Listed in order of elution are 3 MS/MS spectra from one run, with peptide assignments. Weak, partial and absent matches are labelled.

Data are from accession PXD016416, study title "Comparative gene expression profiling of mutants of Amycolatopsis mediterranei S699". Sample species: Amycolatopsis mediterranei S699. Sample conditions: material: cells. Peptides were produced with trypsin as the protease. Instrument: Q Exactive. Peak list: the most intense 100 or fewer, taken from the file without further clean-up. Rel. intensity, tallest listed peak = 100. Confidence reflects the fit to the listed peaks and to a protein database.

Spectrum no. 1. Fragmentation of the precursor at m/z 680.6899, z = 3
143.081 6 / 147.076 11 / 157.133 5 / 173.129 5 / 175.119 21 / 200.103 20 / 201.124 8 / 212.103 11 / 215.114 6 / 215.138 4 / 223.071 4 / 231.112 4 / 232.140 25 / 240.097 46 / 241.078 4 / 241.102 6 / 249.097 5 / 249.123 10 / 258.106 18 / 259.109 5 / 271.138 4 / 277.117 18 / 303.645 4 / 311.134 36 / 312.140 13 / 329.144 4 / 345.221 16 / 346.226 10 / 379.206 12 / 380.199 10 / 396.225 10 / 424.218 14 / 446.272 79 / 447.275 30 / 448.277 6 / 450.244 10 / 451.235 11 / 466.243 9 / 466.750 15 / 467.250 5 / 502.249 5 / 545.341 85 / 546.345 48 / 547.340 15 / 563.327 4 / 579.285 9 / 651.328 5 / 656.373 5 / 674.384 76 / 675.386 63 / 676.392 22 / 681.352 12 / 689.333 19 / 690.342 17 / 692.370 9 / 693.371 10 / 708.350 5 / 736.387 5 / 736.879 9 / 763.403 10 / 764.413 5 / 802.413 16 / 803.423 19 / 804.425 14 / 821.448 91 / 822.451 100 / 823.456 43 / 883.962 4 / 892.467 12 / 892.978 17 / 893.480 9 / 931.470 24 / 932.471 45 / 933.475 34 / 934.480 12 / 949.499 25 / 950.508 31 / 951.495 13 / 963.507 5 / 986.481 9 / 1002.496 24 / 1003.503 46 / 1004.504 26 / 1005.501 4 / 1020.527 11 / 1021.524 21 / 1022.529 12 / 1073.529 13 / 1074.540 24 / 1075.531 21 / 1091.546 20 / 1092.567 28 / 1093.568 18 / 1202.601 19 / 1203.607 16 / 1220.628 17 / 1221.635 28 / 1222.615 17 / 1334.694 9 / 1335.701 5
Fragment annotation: 175.119 (y_1); 232.140 (y_2); 345.221 (y_3); 446.272 (y_4); 545.341 (y_5); 674.384 (y_6); 821.448 (y_7); 949.499 (y_8); 1220.628 (y_11); 258.106 (b_2); 329.144 (b_3); 1091.546 (b_10); 215.114 (y_2-NH3); 656.373 (y_6-H2O); 932.471 (y_8-NH3); 466.750 (y_8-NH3 2+); 1202.601 (y_11-H2O); 240.097 (b_2-H2O); 241.078 (b_2-NH3); 311.134 (b_3-H2O); 424.218 (b_4-H2O); 689.333 (b_6-H2O); 802.413 (b_7-H2O); 931.470 (b_8-H2O); 1002.496 (b_9-H2O); 502.249 (b_9-NH3 2+); 1073.529 (b_10-H2O); 1020.527 (prec 2+); 143.081 (internal AA); 173.129 (internal VT-CO); 200.103 (internal QA); 201.124 (internal VT); 215.138 (internal TL); 249.123 (internal FE-CO); 259.109 (internal FE-H2O); 271.138 (internal AAQ); 277.117 (internal FE); 379.206 (internal LQH); 450.244 (internal ALQH); 241.102 (b_2-H2O 13C); 312.140 (b_3-H2O 13C); 447.275 (y_4 13C); 448.277 (y_4 13C2); 467.250 (y_8-NH3 2+ 13C); 546.345 (y_5 13C); 675.386 (y_6 13C); 676.392 (y_6 13C2); 690.342 (b_6-H2O 13C); 933.475 (y_8-NH3 13C); 934.480 (y_8-NH3 13C2); 1203.607 (y_11-H2O 13C)
Candidates, best first:
  EQALQHIEAAQFEVTLGR (99%)
PTMs: none
Molecular formula: C89H142N26O29
Precursor mass error: +2.1 ppm
Intensity explained: 61%
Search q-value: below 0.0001
Protein: 27-O-demethylrifamycin SV methyltransferase (RAM_03320, G0FUS0)
Residues: 234-251

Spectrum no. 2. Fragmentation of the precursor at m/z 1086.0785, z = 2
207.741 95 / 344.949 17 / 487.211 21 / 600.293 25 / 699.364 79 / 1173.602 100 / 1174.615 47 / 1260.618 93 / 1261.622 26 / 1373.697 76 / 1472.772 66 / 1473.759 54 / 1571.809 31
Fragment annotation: 1173.602 (y_11); 1260.618 (y_12); 1373.697 (y_13); 1472.772 (y_14); 600.293 (b_7); 699.364 (b_8); 1174.615 (y_11 13C); 1261.622 (y_12 13C)
Candidates, best first:
  LADTGAAVVLSPEEATSEVIAK (60%)

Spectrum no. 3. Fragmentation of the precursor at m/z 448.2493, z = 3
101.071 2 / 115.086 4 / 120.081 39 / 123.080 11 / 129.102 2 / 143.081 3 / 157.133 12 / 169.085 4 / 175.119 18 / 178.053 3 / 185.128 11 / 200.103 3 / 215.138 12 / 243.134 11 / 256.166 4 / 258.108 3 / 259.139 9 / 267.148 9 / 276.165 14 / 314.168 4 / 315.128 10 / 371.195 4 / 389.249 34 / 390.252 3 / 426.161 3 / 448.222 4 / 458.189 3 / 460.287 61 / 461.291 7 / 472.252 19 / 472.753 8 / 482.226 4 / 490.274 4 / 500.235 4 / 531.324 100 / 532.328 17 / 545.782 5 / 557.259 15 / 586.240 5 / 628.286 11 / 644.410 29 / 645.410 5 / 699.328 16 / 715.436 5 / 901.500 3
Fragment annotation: 175.119 (y_1); 276.165 (y_2); 389.249 (y_3); 460.287 (y_4); 531.324 (y_5); 644.410 (y_6); 715.436 (y_7); 901.500 (y_9); 243.134 (b_2); 314.168 (b_3); 557.259 (b_5); 628.286 (b_6); 699.328 (b_7); 259.139 (y_2-NH3); 215.138 (a_2); 115.086 (internal AA-CO); 143.081 (internal AA); 157.133 (internal AL-CO); 185.128 (internal AL); 200.103 (internal AQ); 256.166 (internal AAL); 258.108 (internal DAA); 315.128 (internal AQD); 101.071 (imm Q); 390.252 (y_3 13C); 461.291 (y_4 13C); 532.328 (y_5 13C); 645.410 (y_6 13C)
Candidates, best first:
  LEAQDAALAALTR (99%)
PTMs: none
Molecular formula: C57H99N17O20
Precursor mass error: +0.6 ppm
Intensity explained: 77%
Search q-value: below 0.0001
Protein: PA containing protein (RAM_04395, A0A9R0U696)
Residues: 80-92